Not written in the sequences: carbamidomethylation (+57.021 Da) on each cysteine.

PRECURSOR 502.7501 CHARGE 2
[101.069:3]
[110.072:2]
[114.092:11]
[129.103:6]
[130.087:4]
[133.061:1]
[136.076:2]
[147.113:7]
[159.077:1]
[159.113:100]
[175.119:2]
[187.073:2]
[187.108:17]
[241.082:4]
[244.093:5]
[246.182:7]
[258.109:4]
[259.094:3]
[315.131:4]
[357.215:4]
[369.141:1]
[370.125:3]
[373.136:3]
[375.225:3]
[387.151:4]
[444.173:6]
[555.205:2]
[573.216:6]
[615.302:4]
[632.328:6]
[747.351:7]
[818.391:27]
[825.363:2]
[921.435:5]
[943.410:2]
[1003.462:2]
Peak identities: 147.11 is y1+ +K, 246.18 is y2+ +V, 375.23 is y3+ +E, 632.33 is y5+ +QE, 747.35 is y6+ +D, 818.39 is y7+ +A, 187.11 is b2+ +SV, 129.10 is y1-H2O+, 130.09 is y1-NH3+, 357.22 is y3-H2O+, 615.30 is y5-NH3+, 159.11 is a2+, 159.08 is int. AD-CO, 187.07 is int. AD, 241.08 is int. EE-H2O, 244.09 is int. DQ, 258.11 is int. QE, 259.09 is int. EE, 315.13 is int. ADQ, 369.14 is int. QEE-H2O, 373.14 is int. DQE, 387.15 is int. QEE, 444.17 is int. ADQE
Call: SVADQEEVK, 0.99
Modifications: none; Calculated mass: 1003.4822 Da; Mass error: +3.4 ppm; Matched intensity: 85%; Bond coverage: 6 of 8; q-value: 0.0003; Measured neutral mass: 1003.486 Da; Order not fixed by the main ion series: S1-V2, Q5-E6

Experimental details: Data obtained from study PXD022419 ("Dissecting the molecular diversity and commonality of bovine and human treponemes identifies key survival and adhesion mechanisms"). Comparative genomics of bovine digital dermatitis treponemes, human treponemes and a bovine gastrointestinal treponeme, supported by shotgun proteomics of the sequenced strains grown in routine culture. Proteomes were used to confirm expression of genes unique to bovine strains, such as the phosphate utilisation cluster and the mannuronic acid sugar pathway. The sample: material: cell pellet. Digestion: trypsin. Instrument | Q Exactive.